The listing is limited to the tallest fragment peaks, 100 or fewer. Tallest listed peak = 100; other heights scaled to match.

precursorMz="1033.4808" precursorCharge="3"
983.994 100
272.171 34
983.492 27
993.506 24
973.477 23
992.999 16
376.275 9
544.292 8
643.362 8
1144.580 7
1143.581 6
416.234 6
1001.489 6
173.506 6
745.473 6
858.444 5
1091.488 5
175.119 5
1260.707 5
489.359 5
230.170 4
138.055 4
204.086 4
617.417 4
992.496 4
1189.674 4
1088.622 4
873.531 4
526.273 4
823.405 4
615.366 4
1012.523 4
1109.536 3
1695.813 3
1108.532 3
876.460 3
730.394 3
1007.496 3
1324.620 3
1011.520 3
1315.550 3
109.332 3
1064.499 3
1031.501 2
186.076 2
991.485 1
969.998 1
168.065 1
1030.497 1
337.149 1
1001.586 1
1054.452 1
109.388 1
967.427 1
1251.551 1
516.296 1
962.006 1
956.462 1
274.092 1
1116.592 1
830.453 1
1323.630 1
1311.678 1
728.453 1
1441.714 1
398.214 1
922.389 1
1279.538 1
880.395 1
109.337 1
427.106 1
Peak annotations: {"376.275": "y1", "489.359": "y2", "617.417": "y3", "745.473": "y4", "873.531": "y5", "1001.586": "y6", "1088.622": "y7", "1189.674": "y8", "1260.707": "y9", "880.395": "b6", "967.427": "b7", "1054.452": "b8", "1315.550": "b11", "728.453": "y4-NH3", "1251.551": "b11-CH4SO", "230.170": "tag ion"}
ID: (tmt)-M(ox)AEESSSSSSSSS(ph)PTAATSQQQQLK(tmt), 65% or (tmt)-M(ox)AEESSSSSSSS(ph)SPTAATSQQQQLK(tmt), 15%

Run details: In terms of species, the sample is from Homo sapiens. Sample details: material: pituitary tumour tissue; clinical group: non-functioning pituitary tumour; extract: TiO2 phosphopeptide enrichment; tmt channels: non-invasive/non-recurrent (126), invasive (127, 129), recurrent (130); fraction: bRPLC fraction 12. Enzyme: trypsin. Instrument = LTQ Orbitrap; fragmentation = HCD.